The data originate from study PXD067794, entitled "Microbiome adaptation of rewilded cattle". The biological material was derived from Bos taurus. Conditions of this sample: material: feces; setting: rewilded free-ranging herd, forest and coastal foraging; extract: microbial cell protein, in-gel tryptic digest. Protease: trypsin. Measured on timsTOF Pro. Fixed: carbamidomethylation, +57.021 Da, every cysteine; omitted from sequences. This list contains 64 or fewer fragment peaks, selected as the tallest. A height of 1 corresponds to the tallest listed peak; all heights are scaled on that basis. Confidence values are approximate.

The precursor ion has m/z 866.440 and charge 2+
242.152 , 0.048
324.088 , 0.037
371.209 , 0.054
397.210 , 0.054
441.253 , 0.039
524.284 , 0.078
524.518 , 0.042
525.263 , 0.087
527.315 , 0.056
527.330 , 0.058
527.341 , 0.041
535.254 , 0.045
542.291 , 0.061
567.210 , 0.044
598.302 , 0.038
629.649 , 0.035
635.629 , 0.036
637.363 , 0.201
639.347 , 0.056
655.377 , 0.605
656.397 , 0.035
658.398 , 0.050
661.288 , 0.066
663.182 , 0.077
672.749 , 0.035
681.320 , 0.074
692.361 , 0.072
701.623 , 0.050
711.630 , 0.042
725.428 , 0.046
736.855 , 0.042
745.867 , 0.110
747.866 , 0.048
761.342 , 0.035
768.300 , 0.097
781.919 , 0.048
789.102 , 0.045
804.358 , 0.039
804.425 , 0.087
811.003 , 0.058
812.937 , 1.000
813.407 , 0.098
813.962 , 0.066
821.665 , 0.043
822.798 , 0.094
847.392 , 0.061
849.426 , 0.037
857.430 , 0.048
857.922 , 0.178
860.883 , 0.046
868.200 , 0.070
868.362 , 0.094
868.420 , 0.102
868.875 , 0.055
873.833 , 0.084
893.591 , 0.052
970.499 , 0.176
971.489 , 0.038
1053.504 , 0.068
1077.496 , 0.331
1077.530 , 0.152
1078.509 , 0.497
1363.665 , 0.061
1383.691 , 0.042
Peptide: unidentified
Neutral mass: 1730.865 Da